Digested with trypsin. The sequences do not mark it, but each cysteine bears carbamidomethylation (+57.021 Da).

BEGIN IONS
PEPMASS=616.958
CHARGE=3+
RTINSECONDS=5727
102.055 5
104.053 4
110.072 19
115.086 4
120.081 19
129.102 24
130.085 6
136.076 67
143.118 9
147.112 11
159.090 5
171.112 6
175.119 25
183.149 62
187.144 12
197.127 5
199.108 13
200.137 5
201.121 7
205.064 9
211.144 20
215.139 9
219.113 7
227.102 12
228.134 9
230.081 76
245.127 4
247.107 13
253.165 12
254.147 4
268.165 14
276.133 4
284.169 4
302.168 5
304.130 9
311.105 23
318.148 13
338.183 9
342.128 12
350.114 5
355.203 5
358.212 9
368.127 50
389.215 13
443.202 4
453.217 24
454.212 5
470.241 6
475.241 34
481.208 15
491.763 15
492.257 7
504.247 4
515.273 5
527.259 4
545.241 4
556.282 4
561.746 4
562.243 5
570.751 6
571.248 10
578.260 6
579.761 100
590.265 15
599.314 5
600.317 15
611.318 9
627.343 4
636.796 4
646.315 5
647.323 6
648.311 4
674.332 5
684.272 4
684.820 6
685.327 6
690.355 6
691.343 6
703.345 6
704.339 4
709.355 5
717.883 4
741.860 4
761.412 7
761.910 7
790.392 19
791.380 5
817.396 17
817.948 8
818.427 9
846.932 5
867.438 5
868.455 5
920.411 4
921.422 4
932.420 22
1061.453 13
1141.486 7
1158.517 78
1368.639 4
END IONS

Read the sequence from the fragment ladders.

The precursor at m/z 616.958, charge 3+, has a neutral mass of 1847.852 Da.

Start at 19.018 (water plus a proton) and follow the y series from the C-terminus:
y1 175.119: +156.101 = R
y2 338.183: +163.064 = Y
y3 475.241: +137.058 = H
y4 590.265: +115.024 = D
y5 703.345: +113.080 = L/I
y6 817.396: +114.051 = N
y7 932.420: +115.024 = D
y8 1061.453: +129.033 = E
y9 1158.517: +97.064 = P
y11 1368.639: +210.122 = maybe L/I + P; order not shown
Gap between the last y ion and the whole peptide (MH+): 480.22 = an unresolved gap

The b ladder begins at 1.007 (a proton) and is read from the N-terminus:
b2 311.105: +310.098 = maybe M(+15.99) + Y; order not shown
b3 368.127: +57.022 = G
b4 481.208: +113.081 = L/I
b5 578.260: +97.052 = P
b6 691.343: +113.083 = L/I

Reading, N- to C-terminus: <310.098>GLPLPEDNLDHYR (unresolved stretches are given as masses). Leu and Ile weigh the same, so both are written L.

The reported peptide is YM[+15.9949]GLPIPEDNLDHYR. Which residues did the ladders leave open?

Gap 310.098 -> YM[+15.9949] (310.099)
Peptide mass: 1847.851 Da (calculated).

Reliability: firm, 99%
Interpreted peaks: 175.119 (y1), 338.183 (y2), 475.241 (y3), 590.265 (y4), 703.345 (y5), 817.396 (y6), 932.420 (y7), 1061.453 (y8), 1158.517 (y9), 579.761 (y9²⁺), 1368.639 (y11), 684.820 (y11²⁺), 311.105 (b2), 368.127 (b3), 481.208 (b4), 578.260 (b5), 691.343 (b6), 1141.486 (y9-NH3), 570.751 (y9-H2O²⁺), 571.248 (y9-NH3²⁺), 247.107 (b2-CH4SO), 304.130 (b3-CH4SO), 350.114 (b3-H2O), 627.343 (b6-CH4SO), 453.217 (a4), 143.118 (GL-CO internal), 171.112 (GL internal), 183.149 (LP-CO internal), 199.108 (PE-CO internal), 200.137 (NL-CO internal), 205.064 (M[+15.9949]G internal), 211.144 (LP internal), 227.102 (PE internal), 228.134 (NL internal), 268.165 (GLP internal), 318.148 (M[+15.9949]GL internal), 342.128 (PED internal), 102.055 (imm. E), 104.053 (imm. M), 110.072 (imm. H), 136.076 (imm. Y), 685.327 (y11²⁺ M+1)